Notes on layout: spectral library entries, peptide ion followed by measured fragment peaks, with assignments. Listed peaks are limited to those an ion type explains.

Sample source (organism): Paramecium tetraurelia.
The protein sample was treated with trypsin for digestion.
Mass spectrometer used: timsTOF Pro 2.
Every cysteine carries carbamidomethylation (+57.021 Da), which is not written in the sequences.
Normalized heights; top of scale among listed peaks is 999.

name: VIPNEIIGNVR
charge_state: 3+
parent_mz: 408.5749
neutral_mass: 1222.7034
mz: [86.0968,175.1187,185.1646,212.1025,213.1594,257.1600,341.1447,388.2267,445.2500,454.2269,541.3123,553.2979,558.3350,671.4097,800.4560,914.4999]
h: [999,98,426,291,127,26,755,32,816,131,28,117,986,147,114,176]
ann: ["imm L/I","y1","a2","int. PN","b2","y2-NH3","int. PNE","y3","y4","int. IPNE","y5-NH3","b5","y5","y6","y7","y8"]
Conf.: 0.99

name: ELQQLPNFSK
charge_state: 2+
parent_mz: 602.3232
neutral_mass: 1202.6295
mz: [215.1387,225.1220,234.1439,353.1802,359.1683,370.2072,381.2119,472.2515,481.2403,592.3065,705.3940,816.4270,833.4493,944.4811]
h: [199,95,74,273,40,75,77,105,131,999,295,106,229,110]
ann: ["a2","b2-H2O","y2","b3-H2O","int. PNF","int. LQQ","y3","y8-H2O(2+)","b4-H2O","y5","y6","y7-NH3","y7","y8-NH3"]
Conf.: 0.99